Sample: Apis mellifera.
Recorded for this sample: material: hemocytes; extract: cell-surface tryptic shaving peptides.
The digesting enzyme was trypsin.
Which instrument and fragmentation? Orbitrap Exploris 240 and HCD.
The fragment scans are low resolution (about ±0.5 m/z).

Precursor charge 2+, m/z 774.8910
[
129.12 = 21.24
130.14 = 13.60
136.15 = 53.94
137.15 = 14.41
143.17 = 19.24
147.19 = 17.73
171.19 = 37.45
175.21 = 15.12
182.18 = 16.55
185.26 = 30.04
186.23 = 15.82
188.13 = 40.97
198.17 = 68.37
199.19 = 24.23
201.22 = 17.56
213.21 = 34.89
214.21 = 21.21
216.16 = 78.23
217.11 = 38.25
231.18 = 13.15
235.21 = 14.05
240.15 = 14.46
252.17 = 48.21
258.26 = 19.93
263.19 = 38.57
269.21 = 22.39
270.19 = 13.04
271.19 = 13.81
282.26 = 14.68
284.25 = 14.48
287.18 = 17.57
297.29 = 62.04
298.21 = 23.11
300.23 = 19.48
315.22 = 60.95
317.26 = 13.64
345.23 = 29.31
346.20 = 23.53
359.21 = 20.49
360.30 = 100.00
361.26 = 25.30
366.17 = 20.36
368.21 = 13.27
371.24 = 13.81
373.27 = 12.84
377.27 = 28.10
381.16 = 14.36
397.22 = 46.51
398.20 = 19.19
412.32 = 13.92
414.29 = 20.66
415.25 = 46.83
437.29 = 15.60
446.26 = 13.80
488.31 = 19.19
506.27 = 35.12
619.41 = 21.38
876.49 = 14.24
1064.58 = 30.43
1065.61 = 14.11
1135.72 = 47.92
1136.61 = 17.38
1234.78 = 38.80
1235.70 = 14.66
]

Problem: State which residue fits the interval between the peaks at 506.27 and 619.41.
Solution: The gap amounts to 113.14; the matching residue is leucine or isoleucine (L/I) at residue mass 113.08.

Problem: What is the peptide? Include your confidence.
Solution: NTVVASTEQIETEK
Assignment confidence: 99%
Other possibilities: none

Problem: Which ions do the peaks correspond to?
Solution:
129.12,y1-H2O
147.19,y1
188.13,a2
198.17,b2-H2O
216.16,b2
258.26,y2-H2O
287.18,a3
297.29,b3-H2O
315.22,b3
359.21,y3-H2O
377.27,y3
397.22,b4-NH3
414.29,b4
488.31,y4-H2O
506.27,y4
619.41,y5
876.49,y7
1064.58,y9
1065.61,y9+i
1135.72,y10
1136.61,y10+i
1234.78,y11
1235.70,y11+i

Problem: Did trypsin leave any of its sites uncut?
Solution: Zero missed sites.

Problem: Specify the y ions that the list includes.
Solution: y1, y3, y4, y5, y7, y9, y10 and y11.